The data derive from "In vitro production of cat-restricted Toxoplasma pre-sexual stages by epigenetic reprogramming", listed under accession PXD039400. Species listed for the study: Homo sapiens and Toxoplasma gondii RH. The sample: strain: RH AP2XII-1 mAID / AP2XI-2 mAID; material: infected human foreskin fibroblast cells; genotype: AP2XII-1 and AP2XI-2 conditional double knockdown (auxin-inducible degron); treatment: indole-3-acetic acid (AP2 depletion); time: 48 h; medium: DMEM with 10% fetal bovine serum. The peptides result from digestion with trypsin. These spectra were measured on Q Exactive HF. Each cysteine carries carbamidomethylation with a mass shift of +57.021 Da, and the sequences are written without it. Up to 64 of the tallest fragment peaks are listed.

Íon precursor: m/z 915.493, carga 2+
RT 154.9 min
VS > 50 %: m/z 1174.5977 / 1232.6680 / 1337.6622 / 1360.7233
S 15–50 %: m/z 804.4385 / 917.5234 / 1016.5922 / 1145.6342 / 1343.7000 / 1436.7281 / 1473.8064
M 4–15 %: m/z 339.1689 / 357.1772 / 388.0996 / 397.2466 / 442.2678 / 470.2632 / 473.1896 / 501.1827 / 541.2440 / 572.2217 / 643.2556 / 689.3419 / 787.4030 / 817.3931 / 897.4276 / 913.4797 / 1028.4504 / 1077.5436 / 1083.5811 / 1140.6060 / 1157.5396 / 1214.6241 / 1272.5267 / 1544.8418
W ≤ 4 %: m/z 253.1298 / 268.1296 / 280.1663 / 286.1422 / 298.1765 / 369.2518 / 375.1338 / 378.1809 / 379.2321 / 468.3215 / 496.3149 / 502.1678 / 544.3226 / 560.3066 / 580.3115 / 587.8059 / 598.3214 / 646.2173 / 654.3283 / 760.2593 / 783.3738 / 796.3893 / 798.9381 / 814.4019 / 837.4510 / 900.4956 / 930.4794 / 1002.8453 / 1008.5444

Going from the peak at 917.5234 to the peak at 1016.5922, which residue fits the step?
Gap of 99.0688 observed, consistent with residue mass 99.0684 for valine (V).

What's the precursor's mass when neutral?
1828.971 Da; that is (m/z − 1.00728) times 2.

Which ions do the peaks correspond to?
544.32 -> y5, 804.44 -> y7 +PY, 917.52 -> y8 +L, 1016.59 -> y9 +V, 1145.63 -> y10 +E, 1232.67 -> y11 +S, 1360.72 -> y12 +Q, 1473.81 -> y13 +I, 1544.84 -> y14 +A, 286.14 -> b3 +SPT, 357.18 -> b4 +A, 470.26 -> b5 +I, 598.32 -> b6 +Q, 814.40 -> b8 +SE, 900.50 -> y8-NH3, 1343.70 -> y12-NH3, 268.13 -> b3-H2O, 339.17 -> b4-H2O, 580.31 -> b6-H2O, 796.39 -> b8-H2O, 1008.54 -> b10-H2O, 442.27 -> a5

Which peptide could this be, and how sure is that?
SPTAIQSEVLPYALQGR
Certainty: 99%

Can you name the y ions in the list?
y5, y7, y8, y9, y10, y11, y12, y13 and y14.

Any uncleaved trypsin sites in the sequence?
Missed sites: 0.

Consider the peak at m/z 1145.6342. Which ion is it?
The signal at m/z 1145.6342 corresponds to y10, namely the last 10 residues (EVLPYALQGR), charge 1+.

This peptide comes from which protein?
ATP-dependent RNA helicase, putative (BN1205_109400, B9QP65, Toxoplasma gondii), residues 73 to 89.